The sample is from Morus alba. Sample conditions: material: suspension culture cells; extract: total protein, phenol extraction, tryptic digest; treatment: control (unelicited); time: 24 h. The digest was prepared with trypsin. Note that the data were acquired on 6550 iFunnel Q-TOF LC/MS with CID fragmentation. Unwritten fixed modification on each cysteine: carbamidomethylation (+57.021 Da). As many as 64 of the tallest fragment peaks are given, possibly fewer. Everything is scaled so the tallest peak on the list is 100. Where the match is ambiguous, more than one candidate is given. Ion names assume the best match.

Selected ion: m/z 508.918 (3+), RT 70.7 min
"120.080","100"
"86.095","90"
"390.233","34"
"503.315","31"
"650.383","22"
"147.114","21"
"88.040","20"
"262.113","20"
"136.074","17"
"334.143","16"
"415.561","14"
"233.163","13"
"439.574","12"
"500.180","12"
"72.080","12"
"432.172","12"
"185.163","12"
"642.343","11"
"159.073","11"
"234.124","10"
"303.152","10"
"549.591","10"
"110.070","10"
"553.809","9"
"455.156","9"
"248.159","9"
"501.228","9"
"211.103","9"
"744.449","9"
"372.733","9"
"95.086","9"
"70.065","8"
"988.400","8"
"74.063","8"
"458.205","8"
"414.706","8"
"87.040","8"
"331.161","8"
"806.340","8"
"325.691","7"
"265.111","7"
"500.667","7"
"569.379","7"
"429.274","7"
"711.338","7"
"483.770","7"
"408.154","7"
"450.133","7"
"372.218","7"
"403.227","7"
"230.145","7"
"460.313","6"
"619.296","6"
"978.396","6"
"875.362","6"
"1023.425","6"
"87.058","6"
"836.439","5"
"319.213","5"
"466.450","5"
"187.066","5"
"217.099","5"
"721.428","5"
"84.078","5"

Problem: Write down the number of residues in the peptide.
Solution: 13 amino acid residues.

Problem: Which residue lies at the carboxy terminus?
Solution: K, lysine.

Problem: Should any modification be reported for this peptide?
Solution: No reportable modification.

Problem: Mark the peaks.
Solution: 147.11 y1+; 248.16 y2+; 390.23 y4+; 503.32 y5+; 650.38 y6+; 325.69 y6++; 721.43 y7+; 836.44 y8+; 262.11 b2+; 875.36 b7+; 230.15 y2-H2O+; 372.22 y4-H2O+; 408.15 b3-NH3+; 234.12 a2+; 86.10 imm. L/I; 88.04 imm. D; 120.08 imm. F; 136.07 imm. Y

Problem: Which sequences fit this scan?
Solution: NFYTYDAFIAATK (confident)

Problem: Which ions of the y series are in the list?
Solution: y1, y2, y4, y5, y6, y7 and y8.

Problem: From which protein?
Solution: Class I chitinase (A0A5P8PC56), residues 100 to 112; number of other genes with the same peptide: 2.

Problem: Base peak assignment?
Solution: Peak at m/z 120.080, assigned imm. F: the immonium ion of phenylalanine.